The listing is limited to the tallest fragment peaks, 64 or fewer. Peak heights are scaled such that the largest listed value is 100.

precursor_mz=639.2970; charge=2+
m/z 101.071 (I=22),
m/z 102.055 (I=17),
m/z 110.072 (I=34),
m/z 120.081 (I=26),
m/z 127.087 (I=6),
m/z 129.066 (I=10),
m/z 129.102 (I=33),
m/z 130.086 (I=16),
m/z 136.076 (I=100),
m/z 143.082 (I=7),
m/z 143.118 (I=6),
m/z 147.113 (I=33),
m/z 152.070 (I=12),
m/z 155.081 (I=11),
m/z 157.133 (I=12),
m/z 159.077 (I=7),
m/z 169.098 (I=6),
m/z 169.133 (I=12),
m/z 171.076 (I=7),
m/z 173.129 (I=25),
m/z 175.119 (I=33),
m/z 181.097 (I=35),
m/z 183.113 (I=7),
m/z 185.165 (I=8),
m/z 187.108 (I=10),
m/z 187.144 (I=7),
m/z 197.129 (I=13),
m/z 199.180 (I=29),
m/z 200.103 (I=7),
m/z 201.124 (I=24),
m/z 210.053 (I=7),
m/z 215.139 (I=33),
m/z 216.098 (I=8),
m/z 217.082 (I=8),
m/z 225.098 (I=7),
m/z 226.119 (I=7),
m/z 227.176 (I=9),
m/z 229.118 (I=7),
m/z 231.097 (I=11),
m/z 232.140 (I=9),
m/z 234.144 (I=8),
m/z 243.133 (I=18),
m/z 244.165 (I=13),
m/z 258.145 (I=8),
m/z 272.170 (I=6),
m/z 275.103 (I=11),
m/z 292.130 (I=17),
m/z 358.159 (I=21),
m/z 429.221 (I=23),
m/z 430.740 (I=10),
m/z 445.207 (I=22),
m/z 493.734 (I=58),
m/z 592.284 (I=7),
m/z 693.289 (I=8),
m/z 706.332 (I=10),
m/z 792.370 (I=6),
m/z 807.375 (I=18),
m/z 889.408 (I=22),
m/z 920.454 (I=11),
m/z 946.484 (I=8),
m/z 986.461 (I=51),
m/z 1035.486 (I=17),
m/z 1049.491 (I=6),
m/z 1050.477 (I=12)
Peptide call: YQPPVEEMER 0.99
Molecular formula: C55H84N14O19S
Intensity explained: 36%
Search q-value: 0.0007
Taxon: Caenorhabditis elegans
Precursor neutral mass: 1276.579 Da
Peaks accounted for: imm(Y) at 136.076, y8^2 at 493.734, y8 at 986.461, y1 at 175.119, imm(Q) at 101.071, y7^2 at 445.207, y7 at 889.408, internal VEE at 358.159, b2 at 292.130, imm(E) at 102.055, b2-NH3 at 275.103, y5 at 693.289

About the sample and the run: Species in the dataset: Caenorhabditis elegans and Homo sapiens. The proteins had been digested by trypsin. These are HCD spectra acquired on Q Exactive HF.